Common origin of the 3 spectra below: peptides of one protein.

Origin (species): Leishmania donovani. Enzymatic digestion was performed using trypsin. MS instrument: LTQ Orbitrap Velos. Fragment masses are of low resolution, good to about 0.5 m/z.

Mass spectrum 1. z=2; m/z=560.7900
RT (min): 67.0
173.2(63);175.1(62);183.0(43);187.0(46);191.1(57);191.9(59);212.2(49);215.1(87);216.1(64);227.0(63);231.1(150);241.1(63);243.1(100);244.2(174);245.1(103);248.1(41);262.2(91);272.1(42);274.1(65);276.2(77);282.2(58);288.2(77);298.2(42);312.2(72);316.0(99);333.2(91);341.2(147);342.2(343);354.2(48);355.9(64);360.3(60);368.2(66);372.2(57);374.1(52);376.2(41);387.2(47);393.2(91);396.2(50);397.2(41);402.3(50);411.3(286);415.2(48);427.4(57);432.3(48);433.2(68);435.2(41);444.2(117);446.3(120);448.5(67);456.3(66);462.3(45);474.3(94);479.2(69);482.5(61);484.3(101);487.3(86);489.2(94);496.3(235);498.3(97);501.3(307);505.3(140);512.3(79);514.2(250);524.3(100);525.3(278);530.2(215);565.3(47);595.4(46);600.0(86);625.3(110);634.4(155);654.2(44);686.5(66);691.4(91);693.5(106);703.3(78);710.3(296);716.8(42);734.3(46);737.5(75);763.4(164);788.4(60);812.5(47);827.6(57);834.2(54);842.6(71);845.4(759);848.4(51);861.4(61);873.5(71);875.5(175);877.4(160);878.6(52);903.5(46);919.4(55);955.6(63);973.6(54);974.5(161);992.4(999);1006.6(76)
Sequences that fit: {"KFGYVDYTK": "confident"}
Ion assignments: 411.3: y3 | 625.3: y5 | 788.4: y6 | 845.4: y7 | 992.4: y8 | 276.2: b2 | 333.2: b3 | 496.3: b4 | 595.4: b5 | 710.3: b6 | 873.5: b7 | 974.5: b8 | 231.1: y2-NH3 | 393.2: y3-H2O | 479.2: b4-NH3

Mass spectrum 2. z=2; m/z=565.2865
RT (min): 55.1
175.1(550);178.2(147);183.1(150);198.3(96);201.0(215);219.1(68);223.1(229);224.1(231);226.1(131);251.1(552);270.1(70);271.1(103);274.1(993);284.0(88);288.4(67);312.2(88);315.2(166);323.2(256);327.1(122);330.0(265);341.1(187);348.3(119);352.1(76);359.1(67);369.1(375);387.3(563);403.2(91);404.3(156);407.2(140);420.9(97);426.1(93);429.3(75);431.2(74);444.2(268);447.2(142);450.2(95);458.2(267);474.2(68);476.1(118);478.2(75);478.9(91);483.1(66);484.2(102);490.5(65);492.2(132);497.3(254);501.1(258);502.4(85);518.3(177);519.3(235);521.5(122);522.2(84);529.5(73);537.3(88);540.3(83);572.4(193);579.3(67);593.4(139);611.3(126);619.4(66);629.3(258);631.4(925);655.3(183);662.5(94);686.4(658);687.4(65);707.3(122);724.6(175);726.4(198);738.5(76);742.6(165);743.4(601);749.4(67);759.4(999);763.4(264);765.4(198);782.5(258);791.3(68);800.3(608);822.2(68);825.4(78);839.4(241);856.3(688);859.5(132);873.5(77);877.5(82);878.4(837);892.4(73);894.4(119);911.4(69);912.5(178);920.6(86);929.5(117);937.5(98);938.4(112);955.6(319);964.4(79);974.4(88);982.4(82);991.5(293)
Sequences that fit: {"(ac)-SAENGGNAIVR": "confident"}
Ion assignments: 175.1: y1 | 274.1: y2 | 387.3: y3 | 458.2: y4 | 572.4: y5 | 629.3: y6 | 315.2: y6++ | 686.4: y7 | 800.3: y8 | 929.5: y9 | 201.0: b2 | 330.0: b3 | 444.2: b4 | 501.1: b5 | 856.3: b9 | 369.1: y3-H2O | 911.4: y9-H2O | 982.4: y10-H2O | 183.1: b2-H2O | 426.1: b4-H2O | 483.1: b5-H2O | 937.5: b10-H2O | 938.4: b10-NH3 | 687.4: y7 isotope

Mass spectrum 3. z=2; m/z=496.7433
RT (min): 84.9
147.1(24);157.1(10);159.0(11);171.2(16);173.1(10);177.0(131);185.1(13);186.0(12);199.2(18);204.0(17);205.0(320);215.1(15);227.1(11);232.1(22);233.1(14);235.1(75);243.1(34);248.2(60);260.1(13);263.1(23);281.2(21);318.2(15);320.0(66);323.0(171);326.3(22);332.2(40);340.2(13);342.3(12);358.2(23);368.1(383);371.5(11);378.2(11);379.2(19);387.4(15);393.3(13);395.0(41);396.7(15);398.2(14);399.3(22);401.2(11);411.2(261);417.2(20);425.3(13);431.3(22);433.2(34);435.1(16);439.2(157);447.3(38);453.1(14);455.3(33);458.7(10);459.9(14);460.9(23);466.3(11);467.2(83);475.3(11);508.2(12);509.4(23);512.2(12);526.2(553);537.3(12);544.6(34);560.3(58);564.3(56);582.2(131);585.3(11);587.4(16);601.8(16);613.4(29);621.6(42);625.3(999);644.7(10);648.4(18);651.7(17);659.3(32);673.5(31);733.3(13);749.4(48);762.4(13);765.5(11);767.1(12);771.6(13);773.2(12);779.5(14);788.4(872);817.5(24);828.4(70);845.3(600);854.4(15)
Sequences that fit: {"FGYVDYTK": "confident"}
Ion assignments: 147.1: y1 | 248.2: y2 | 411.2: y3 | 526.2: y4 | 625.3: y5 | 788.4: y6 | 845.3: y7 | 205.0: b2 | 368.1: b3 | 467.2: b4 | 582.2: b5 | 564.3: b5-H2O | 177.0: a2 | 439.2: a4

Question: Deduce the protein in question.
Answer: Alba family protein (CGC20_17395, A0A3Q8I9F4).

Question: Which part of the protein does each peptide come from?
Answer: SAENGGNAIVR (2-12), KFGYVDYTK (19-27), FGYVDYTK (20-27).

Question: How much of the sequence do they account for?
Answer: 20/121 residues (17%).